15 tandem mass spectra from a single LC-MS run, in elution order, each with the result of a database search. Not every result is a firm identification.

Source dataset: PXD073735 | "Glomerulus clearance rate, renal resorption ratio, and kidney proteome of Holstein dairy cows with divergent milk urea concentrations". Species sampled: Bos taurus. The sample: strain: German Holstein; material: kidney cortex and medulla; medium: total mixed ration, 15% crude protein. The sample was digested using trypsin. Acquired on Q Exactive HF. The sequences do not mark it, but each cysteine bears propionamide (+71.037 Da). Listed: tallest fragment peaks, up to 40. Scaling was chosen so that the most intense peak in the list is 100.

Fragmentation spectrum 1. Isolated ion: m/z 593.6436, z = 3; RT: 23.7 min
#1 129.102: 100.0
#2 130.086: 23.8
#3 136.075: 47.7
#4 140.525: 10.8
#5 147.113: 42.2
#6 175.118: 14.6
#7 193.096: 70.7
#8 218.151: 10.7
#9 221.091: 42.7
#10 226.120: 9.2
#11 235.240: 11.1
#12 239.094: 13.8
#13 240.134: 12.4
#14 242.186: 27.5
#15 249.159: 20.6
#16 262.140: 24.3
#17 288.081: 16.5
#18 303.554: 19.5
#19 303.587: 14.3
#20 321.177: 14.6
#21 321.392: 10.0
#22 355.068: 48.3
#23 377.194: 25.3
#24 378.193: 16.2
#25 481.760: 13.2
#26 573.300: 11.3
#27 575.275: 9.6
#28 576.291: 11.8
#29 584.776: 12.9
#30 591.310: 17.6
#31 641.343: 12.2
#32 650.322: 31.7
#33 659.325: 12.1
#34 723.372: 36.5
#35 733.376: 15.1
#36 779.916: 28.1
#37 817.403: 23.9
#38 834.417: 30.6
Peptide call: GYLKEPEKTQETLDK (prob. 0.99)
Mods: none | Molecular formula: C78H127N19O28 | Monoisotopic mass: 1777.9098 Da | From protein: Long-chain-fatty-acid--CoA ligase (ACSL5, A0AAA9U1A1) | Species: Bos taurus | Order not fixed by the main ion series: G1-Y2, P6-E7, Q10-L13
Matched peaks: {"y1-H2O": 129.10, "a2": 193.10, "imm(Y)": 136.08, "b2": 221.09, "y1": 147.11, "y12²⁺": 723.37, "y11-H2O²⁺": 650.32, "y7": 834.42, "y13²⁺": 779.92, "internal LK": 242.19, "y2": 262.14, "b7": 817.40, "y1-NH3": 130.09, "b5": 591.31, "y6": 733.38, "y8²⁺": 481.76, "y11²⁺": 659.33, "b5-H2O": 573.30}

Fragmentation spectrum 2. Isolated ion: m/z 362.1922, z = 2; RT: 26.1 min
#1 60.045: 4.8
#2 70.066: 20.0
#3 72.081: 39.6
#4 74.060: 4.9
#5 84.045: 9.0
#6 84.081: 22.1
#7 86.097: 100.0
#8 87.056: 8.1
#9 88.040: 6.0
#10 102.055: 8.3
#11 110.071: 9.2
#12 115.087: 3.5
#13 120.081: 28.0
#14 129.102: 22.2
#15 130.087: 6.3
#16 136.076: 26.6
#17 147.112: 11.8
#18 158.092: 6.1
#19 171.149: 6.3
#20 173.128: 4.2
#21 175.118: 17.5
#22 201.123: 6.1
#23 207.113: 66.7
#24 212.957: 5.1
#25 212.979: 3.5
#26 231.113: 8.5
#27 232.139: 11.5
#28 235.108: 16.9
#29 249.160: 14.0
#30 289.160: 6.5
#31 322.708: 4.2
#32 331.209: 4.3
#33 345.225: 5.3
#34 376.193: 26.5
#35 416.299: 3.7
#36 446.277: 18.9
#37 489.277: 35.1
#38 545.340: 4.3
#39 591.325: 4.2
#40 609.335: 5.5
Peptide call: SFLSGGR (prob. 0.98)
Mods: none | Molecular formula: C31H50N10O10 | Monoisotopic mass: 722.3711 Da | From protein: Plexin B1 (PLXNB1, E1B7F6) | Species: Bos taurus | Order not fixed by the main ion series: S1-F2
Matched peaks: {"imm(L/I)": 86.10, "a2": 207.11, "y5": 489.28, "imm(F)": 120.08, "y4": 376.19, "y1": 175.12, "b2": 235.11, "y2": 232.14, "y3": 289.16, "y1-NH3": 158.09, "internal LS": 201.12, "a1": 60.05, "internal LS-CO": 173.13}

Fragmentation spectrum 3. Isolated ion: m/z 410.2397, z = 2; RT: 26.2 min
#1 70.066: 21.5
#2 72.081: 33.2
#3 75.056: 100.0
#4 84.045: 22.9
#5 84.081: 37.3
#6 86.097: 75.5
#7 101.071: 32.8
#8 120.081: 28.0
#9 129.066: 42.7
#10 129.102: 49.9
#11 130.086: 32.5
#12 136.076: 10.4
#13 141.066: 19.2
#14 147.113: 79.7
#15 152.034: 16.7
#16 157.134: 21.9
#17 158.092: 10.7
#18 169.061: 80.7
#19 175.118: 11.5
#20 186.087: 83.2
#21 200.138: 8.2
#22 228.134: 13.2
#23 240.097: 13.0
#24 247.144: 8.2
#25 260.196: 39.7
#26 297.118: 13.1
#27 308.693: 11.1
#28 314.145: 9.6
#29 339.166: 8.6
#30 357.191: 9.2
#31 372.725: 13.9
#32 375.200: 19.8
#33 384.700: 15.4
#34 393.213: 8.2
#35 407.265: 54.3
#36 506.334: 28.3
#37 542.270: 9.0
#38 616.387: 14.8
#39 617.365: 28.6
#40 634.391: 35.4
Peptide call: GQQVFLK (prob. 0.99)
Mods: none | Molecular formula: C38H62N10O10 | Monoisotopic mass: 818.4650 Da | Order not fixed by the main ion series: G1-Q2
Matched peaks: {"b2": 186.09, "b2-NH3": 169.06, "y1": 147.11, "imm(L/I)": 86.10, "y3": 407.27, "y1-H2O": 129.10, "y2": 260.20, "imm(K-NH3)": 84.08, "y5": 634.39, "imm(V)": 72.08, "imm(Q)": 101.07, "y1-NH3": 130.09, "y5-NH3": 617.37, "y4": 506.33, "imm(F)": 120.08, "imm(Q-NH3)": 84.05, "internal QVF": 375.20, "internal QV": 228.13, "b3-NH3": 297.12, "a2": 158.09, "b3": 314.15, "b5-H2O": 542.27, "internal QV-CO": 200.14, "internal VF": 247.14}

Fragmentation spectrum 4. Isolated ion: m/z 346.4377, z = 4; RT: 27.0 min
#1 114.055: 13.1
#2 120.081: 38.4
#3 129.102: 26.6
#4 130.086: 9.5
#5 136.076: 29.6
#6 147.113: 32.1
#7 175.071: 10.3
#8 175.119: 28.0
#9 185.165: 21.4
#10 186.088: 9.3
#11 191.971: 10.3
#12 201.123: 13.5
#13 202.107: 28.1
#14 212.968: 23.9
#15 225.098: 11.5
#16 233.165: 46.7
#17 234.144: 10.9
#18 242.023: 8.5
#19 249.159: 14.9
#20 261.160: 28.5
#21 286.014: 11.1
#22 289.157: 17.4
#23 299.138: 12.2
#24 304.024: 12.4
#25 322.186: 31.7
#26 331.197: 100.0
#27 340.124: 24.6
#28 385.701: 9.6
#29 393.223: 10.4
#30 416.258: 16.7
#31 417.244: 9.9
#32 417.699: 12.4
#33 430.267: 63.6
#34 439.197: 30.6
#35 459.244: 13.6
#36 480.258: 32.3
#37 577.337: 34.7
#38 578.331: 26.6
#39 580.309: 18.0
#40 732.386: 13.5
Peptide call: SHDVIVDDLNKK (prob. 0.90)
Mods: none | Molecular formula: C59H99N17O21 | Monoisotopic mass: 1381.7201 Da | From protein: Uveal autoantigen with coiled-coil domains and ankyrin repeats protein (UACA, Q8HYY4) | Species: Bos taurus | Order not fixed by the main ion series: S1-H2, I5-V6, D7-K11
Matched peaks: {"y1": 147.11, "b4": 439.20, "y1-H2O": 129.10, "b3": 340.12, "y6": 732.39, "b2": 225.10, "y1-NH3": 130.09}

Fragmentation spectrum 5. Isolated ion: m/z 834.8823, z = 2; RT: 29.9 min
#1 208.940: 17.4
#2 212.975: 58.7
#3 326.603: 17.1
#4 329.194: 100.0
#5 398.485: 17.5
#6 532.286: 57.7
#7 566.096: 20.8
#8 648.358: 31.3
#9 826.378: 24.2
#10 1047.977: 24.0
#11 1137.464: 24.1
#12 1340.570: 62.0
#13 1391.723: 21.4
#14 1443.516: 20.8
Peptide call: IFRDGEESGAYDGPR (prob. 0.60)
Matched peaks: {"y3": 329.19, "b12": 1340.57, "b4": 532.29, "precursor-NH3²⁺": 826.38, "y11": 1137.46}

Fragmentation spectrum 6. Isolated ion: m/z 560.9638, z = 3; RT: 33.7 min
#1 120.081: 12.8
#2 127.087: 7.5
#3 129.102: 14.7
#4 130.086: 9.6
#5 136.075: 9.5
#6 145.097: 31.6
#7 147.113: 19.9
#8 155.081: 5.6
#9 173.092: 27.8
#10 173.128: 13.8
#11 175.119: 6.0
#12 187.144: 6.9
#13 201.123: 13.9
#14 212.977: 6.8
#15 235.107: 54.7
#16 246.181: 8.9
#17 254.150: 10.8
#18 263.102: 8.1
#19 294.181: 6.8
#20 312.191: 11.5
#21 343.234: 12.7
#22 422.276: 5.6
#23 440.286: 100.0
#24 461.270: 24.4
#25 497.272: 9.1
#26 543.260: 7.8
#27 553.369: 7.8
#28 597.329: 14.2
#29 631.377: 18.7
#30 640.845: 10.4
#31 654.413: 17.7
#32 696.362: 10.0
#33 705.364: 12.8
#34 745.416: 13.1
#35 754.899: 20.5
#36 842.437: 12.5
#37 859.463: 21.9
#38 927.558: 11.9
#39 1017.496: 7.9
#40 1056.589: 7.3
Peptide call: ATVESHESSVTLPPVK (prob. 0.99)
Mods: none | Molecular formula: C73H121N19O26 | Monoisotopic mass: 1679.8730 Da | From protein: Protein-serine/threonine kinase (PDK2, Q29RH8) | Species: Bos taurus | Order not fixed by the main ion series: A1-T2, S8-V10
Matched peaks: {"y4": 440.29, "a2": 145.10, "b2": 173.09, "y14²⁺": 754.90, "y1": 147.11, "y6": 654.41, "y1-H2O": 129.10, "y11²⁺": 597.33, "internal TV": 201.12, "internal TV-CO": 173.13, "y13²⁺": 705.36, "y3": 343.23, "y9": 927.56, "internal TLP": 312.19, "b3-H2O": 254.15, "y12²⁺": 640.85, "y13-H2O²⁺": 696.36, "y1-NH3": 130.09, "y2": 246.18, "y5": 553.37, "y10": 1056.59, "internal PPV": 294.18, "y4-H2O": 422.28, "b2-H2O": 155.08}
Likely co-fragmented peptide: DFNNAVSQVK, 2+, precursor 561.28. Ions: b2 263.10, y4 461.27, y6 631.38, y7 745.42, y8 859.46

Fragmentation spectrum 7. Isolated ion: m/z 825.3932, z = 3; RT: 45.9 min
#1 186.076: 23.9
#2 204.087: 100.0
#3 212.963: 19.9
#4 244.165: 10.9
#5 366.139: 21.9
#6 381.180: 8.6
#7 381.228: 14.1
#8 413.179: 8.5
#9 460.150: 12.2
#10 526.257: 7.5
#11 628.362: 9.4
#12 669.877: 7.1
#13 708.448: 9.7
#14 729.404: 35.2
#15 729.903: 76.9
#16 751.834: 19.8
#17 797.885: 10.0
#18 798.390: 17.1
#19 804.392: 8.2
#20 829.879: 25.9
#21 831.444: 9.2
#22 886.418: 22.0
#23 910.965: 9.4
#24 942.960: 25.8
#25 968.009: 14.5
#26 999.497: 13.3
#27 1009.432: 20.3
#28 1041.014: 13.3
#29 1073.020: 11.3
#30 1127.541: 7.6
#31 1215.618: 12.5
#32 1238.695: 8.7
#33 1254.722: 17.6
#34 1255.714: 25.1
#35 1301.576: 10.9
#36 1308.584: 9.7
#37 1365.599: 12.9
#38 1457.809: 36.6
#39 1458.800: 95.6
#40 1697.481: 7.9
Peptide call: AGSNM(ox)LLIGVHGPTTPCEEVSM(ox)K (prob. 0.90)
Mods: oxidation on M5 and oxidation on M22 | Molecular formula: C103H172N28O36S3 | Monoisotopic mass: 2473.1651 Da | From protein: Filamin B (FLNB, E1BKX7) | Species: Bos taurus | Order not fixed by the main ion series: A1-N4, G9-V10, P13-T15, P16-V20, S21-K23
Matched peaks: {"y15²⁺": 829.88, "y17²⁺": 942.96, "y16²⁺": 886.42, "y8": 1009.43, "y13²⁺": 751.83, "y18²⁺": 999.50, "y12": 1365.60, "b5-NH3": 460.15, "y19²⁺": 1073.02, "y11": 1308.58, "y17-CH4SO²⁺": 910.97, "y3": 381.18, "b5-CH4SO": 413.18, "b6-CH4SO": 526.26}

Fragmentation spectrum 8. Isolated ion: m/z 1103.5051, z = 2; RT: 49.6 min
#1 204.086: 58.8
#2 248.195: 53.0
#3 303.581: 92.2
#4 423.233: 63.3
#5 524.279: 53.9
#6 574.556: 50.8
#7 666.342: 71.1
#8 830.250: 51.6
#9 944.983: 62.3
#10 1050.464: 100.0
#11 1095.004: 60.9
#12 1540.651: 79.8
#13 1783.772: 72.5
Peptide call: TAIHTAAMDMLGGSGVESQCR (prob. 0.60)
Matched peaks: {"y10": 1050.46, "y14": 1540.65, "y17": 1783.77, "b4": 423.23, "b5": 524.28}

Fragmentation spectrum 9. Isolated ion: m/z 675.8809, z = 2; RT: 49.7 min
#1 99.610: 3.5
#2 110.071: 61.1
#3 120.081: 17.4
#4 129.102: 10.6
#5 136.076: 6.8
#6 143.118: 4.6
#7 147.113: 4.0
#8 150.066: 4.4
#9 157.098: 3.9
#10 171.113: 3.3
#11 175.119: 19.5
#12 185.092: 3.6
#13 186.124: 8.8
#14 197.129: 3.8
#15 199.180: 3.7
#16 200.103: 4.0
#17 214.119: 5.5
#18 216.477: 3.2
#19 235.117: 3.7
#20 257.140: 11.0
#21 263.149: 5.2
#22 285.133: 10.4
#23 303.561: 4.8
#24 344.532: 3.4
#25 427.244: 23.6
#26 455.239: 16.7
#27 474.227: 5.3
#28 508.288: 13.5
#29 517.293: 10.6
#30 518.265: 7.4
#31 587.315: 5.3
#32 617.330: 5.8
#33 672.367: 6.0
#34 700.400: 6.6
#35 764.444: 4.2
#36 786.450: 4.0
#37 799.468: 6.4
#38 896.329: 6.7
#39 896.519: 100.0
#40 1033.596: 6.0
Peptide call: GIFHPVIISPDR (prob. 0.99)
Mods: none | Molecular formula: C63H99N17O16 | Monoisotopic mass: 1349.7456 Da | Order not fixed by the main ion series: G1-I2, S9-D11
Matched peaks: {"y8": 896.52, "imm(H)": 110.07, "a4": 427.24, "y1": 175.12, "imm(F)": 120.08, "b4": 455.24, "y9-H2O²⁺": 508.29, "internal FH-CO": 257.14, "y9²⁺": 517.29, "internal FH": 285.13, "y6": 700.40, "y7": 799.47, "y5": 587.32, "y4": 474.23, "a2": 143.12, "b7": 764.44, "internal SP-CO": 157.10, "internal PV": 197.13, "internal HP": 235.12, "internal SP": 185.09, "b2": 171.11}

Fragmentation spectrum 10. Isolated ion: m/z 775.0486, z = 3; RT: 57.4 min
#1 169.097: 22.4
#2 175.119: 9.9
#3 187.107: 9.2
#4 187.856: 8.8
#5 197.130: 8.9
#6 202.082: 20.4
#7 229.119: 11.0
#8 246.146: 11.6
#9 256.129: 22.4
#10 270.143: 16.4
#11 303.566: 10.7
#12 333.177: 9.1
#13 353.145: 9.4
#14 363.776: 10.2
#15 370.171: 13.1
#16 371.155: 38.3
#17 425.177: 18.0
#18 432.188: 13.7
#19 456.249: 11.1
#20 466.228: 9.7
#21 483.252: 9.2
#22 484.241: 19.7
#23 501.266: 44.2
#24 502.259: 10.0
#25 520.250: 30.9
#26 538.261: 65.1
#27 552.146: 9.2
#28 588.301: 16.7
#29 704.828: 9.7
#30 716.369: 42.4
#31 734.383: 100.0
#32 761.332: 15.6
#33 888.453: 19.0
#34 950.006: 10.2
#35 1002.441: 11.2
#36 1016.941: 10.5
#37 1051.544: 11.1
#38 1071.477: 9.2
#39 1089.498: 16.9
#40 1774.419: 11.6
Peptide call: EGHTLPVPGYNSNQQLSPASNL (prob. 0.90)
Mods: none | Molecular formula: C100H155N29O35 | Monoisotopic mass: 2322.1240 Da | From protein: Cytochrome c oxidase assembly protein COX11, mitochondrial (COX11, A3KMZ6) | Species: Bos taurus | Order not fixed by the main ion series: E1-T4, P6-V7, P8-G9, Y10-L16, P18-A19, N21-L22
Matched peaks: {"b7": 734.38, "b5": 538.26, "y5": 501.27, "b7-H2O": 716.37, "b5-H2O": 520.25, "internal PA": 169.10, "internal SPA": 256.13, "internal NS": 202.08, "y5-NH3": 484.24, "b9": 888.45, "b4": 425.18, "y6": 588.30, "internal PGYN": 432.19, "internal PASN": 370.17, "y2": 246.15, "y2-NH3": 229.12, "y5-H2O": 483.25, "y3": 333.18, "internal PV": 197.13}

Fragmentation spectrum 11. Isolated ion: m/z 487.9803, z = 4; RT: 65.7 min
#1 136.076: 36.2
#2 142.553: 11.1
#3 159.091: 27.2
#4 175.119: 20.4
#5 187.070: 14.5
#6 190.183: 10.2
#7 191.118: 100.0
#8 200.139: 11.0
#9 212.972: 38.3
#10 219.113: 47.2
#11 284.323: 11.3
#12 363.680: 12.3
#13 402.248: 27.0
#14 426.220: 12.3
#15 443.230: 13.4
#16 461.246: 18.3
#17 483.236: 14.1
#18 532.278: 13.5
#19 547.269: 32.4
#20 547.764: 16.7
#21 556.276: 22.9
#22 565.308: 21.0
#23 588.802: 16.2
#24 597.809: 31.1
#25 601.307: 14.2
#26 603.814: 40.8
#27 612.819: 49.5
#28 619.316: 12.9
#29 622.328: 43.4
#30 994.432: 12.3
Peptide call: FRDPEYGEWFGYLNR (prob. 0.90)
Mods: none | Molecular formula: C92H121N23O25 | Monoisotopic mass: 1947.8904 Da | From protein: N-acylglucosamine 2-epimerase (RENBP, Q2KIS1) | Species: Bos taurus | Order not fixed by the main ion series: F1-E8, W9-F10, L13-N14
Matched peaks: {"y5": 622.33, "imm(Y)": 136.08, "imm(W)": 159.09, "y3": 402.25, "y4": 565.31, "y1": 175.12, "b8": 994.43}

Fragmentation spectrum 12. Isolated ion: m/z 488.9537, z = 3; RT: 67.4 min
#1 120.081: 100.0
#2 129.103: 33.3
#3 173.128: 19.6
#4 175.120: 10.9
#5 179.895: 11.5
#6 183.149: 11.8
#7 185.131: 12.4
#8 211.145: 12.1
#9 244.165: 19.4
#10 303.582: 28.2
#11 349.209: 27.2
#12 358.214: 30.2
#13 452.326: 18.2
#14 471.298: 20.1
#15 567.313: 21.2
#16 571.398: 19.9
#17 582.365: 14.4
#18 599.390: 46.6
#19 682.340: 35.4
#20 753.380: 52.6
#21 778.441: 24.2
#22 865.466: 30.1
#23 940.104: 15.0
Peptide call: KLPIFIADAFTTK (prob. 0.99)
Mods: none | Molecular formula: C71H113N15O18 | Monoisotopic mass: 1463.8388 Da | From protein: Phenazine biosynthesis-like domain-containing protein (PBLD, Q2HJF4) | Species: Bos taurus | Order not fixed by the main ion series: K1-I4, A9-F10, T11-K13
Matched peaks: {"imm(F)": 120.08, "y7": 753.38, "b5": 599.39, "y6": 682.34, "y1-H2O": 129.10, "internal PIF": 358.21, "y3": 349.21, "y5": 567.31, "internal LPIF": 471.30, "a5": 571.40, "b4": 452.33, "b5-NH3": 582.37, "internal LP": 211.15, "internal LP-CO": 183.15}

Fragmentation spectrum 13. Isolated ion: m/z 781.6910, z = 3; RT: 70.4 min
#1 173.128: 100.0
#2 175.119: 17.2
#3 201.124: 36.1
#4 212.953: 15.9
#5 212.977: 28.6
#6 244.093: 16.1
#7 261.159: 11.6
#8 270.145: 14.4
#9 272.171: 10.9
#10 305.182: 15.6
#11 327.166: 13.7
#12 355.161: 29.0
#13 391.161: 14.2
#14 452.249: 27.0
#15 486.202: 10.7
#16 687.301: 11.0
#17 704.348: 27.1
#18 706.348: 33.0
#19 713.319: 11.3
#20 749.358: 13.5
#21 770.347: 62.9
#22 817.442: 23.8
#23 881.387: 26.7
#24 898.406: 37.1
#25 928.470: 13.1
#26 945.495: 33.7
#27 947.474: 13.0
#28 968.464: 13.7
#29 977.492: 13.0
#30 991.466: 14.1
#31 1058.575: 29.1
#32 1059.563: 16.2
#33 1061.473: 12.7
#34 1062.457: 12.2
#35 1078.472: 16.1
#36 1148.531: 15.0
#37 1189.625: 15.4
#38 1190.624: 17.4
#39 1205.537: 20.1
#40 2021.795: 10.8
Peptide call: SISANEFLEFGSYQGNM(ox)FGTK (prob. 0.99)
Mods: oxidation on M17 | Molecular formula: C104H151N25O35S | Monoisotopic mass: 2342.0525 Da | From protein: 55 kDa erythrocyte membrane protein (MPP1, Q17QN6) | Species: Bos taurus | Order not fixed by the main ion series: S1-I2, S3-F7, L8-E9, G11-S12, N16-M17, G19-K21
Matched peaks: {"a2": 173.13, "y7": 770.35, "y8": 898.41, "b2": 201.12, "y7-CH4SO": 706.35, "y4": 452.25, "y8-NH3": 881.39, "y11": 1205.54, "internal NE": 244.09, "y3": 305.18, "b3-H2O": 270.15, "internal NEF": 391.16, "b9": 991.47, "b7": 749.36, "y9": 1061.47, "internal FL": 261.16, "y6": 713.32}

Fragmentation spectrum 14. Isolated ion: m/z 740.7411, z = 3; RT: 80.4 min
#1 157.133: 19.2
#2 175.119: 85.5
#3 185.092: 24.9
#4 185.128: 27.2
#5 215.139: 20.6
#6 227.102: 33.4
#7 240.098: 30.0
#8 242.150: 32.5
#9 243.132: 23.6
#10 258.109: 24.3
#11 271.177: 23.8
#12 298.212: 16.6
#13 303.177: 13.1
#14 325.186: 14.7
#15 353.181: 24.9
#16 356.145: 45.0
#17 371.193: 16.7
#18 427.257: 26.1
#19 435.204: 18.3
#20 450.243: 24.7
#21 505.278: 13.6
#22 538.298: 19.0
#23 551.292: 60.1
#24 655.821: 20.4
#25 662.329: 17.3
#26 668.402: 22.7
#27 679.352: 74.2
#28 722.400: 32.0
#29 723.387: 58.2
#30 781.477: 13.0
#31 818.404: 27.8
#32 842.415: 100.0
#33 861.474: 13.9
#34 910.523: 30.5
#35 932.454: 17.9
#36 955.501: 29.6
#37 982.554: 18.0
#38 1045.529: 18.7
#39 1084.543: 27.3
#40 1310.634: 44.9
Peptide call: EQLQTLILHVLNPANLM(ox)EK (prob. 0.90)
Mods: oxidation on M17 | Molecular formula: C98H166N26O30S | Monoisotopic mass: 2219.1984 Da | From protein: Atlastin GTPase 3 (ATL3, A0AAA9TZB6) | Species: Bos taurus | Order not fixed by the main ion series: E1-Q2, T5-V10, P13-K19
Matched peaks: {"b2-H2O": 240.10, "y7": 818.40, "b3-H2O": 353.18, "b2": 258.11, "y9": 1045.53, "y8": 932.45, "b3": 371.19, "y15²⁺": 861.47}
Likely co-fragmented peptide: ALLELQLEPEELYQTFQR, 3+, precursor 740.72. Ions: y1 175.12, b2 185.13, b3 298.21, y2 303.18, b4 427.26, y3 450.24, y4 551.29, y5 679.35, b7 781.48, y6 842.42, b8 910.52, y7 955.50, y8 1084.54, y10 1310.63

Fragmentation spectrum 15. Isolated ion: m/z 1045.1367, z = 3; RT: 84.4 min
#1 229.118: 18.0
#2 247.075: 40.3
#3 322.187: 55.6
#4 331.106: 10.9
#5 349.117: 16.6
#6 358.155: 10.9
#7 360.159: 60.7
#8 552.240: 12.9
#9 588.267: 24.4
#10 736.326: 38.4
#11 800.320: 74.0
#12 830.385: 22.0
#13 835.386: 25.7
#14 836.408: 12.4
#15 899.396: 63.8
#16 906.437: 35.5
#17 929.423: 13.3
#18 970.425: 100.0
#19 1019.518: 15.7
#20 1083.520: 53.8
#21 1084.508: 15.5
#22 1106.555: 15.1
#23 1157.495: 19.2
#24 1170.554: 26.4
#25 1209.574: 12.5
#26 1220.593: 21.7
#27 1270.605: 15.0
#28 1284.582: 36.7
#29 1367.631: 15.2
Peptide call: MDLIDLEDETIDAEVM(ox)NSLAVTM(ox)DDFR (prob. 0.90)
Mods: oxidation on M16 and oxidation on M23 | Molecular formula: C130H209N31O52S3 | Monoisotopic mass: 3132.3825 Da | From protein: Transitional endoplasmic reticulum ATPase (VCP, Q3ZBT1) | Species: Bos taurus | Order not fixed by the main ion series: M1-D2, I4-D5, L6-E7, D8-M16, T22-M23, F26-R27
Matched peaks: {"y8": 970.43, "y6": 800.32, "y7": 899.40, "b3": 360.16, "y2": 322.19, "y9": 1083.52, "b2": 247.08, "y6-CH4SO": 736.33, "y11": 1284.58, "y10": 1170.55, "b5": 588.27, "b7": 830.39, "y11-CH4SO": 1220.59, "b10-H2O": 1157.50, "internal DL": 229.12, "internal M(ox)NS": 349.12, "y9-CH4SO": 1019.52, "y12-CH4SO": 1367.63, "b11-H2O": 1270.61, "y4": 552.24, "internal M(ox)NS-H2O": 331.11}